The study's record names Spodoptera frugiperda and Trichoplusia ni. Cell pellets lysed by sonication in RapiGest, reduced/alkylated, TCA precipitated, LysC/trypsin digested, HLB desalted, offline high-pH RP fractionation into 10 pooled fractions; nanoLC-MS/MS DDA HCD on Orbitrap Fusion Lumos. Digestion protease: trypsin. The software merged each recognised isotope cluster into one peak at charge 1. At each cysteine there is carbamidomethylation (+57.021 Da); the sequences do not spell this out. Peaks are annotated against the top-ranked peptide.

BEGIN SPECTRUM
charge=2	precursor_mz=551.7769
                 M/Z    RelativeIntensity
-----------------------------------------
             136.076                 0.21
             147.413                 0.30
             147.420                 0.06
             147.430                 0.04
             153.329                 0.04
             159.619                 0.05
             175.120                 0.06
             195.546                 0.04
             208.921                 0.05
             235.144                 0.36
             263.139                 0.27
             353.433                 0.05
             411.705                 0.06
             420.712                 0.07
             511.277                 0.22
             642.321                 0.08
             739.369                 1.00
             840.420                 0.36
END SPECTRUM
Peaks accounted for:
175.120: y1
511.277: y5
642.321: y6
739.369: y7
840.420: y8
420.712: y8^2
263.139: b2
411.705: y8-H2O^2
235.144: a2
136.076: immonium Y
ID: YVTPMAGHAR
Posterior probability: 99%
Molecular formula: C48H75N15O13S; Calculated mass: 1101.5389 Da; Precursor error: +0.3 ppm; Matched intensity: 81%; Source protein: Transcription elongation factor SPT6 (LOC113502227, A0A7E5WFP0); Residues: 1415-1424; Species: Trichoplusia ni